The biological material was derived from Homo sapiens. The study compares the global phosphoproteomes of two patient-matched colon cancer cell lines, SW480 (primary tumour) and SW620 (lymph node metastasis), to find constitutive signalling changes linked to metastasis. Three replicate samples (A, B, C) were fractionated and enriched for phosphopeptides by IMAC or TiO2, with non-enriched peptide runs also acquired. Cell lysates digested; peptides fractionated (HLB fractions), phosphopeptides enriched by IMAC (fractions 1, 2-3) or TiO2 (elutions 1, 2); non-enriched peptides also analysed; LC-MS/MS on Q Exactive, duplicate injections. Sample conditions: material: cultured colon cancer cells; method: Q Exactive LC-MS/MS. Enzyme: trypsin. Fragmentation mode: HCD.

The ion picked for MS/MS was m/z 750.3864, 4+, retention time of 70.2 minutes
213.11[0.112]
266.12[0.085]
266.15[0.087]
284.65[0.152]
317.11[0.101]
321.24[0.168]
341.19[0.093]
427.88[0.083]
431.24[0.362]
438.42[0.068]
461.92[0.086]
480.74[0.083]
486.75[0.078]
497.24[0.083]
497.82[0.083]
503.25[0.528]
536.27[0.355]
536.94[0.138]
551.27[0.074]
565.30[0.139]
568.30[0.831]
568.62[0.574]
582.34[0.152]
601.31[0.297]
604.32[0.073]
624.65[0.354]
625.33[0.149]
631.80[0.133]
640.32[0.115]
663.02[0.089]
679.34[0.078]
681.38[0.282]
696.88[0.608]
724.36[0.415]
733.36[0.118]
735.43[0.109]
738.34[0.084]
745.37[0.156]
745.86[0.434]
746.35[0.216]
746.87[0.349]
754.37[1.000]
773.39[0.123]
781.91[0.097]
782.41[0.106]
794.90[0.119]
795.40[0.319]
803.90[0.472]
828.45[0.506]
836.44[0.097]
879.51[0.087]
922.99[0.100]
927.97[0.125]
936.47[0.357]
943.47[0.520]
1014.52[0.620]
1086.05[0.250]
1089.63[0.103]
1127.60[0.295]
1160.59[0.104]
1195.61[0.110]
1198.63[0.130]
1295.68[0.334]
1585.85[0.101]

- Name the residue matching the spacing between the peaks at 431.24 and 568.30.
  A gap of 137.06 fits histidine (H), residue mass 137.06.

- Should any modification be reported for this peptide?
  No, none.

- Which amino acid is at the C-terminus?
  Arginine, symbol R.

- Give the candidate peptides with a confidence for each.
  RERPQDRPEDLDVPPALADFIHQQR
Reliability: confident

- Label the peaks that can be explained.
  754.37 b12++ | 568.30 y4 | 1014.52 y8 | 696.88 y12++ | 568.62 b14+++ | 503.25 b12+++ | 943.47 y7 | 828.45 y6 | 803.90 b13++ | 745.86 b12-NH3++ | 431.24 y3 | 936.47 b16++ | 536.27 b13+++ | 624.65 b16+++ | 1295.68 y11 | 1127.60 y9 | 681.38 y5 | 1086.05 b19++ | 745.37 b12-H2O++ | 284.65 y4++ | 565.30 int. PPALAD | 631.80 b10-NH3++ | 1198.63 y10 | 927.97 b16-NH3++ | 773.39 b20+++ | 794.90 b13-H2O++ | 640.32 b10++ | 341.19 y5++ | 266.15 int. PPA | 266.12 int. HQ | 551.27 y4-NH3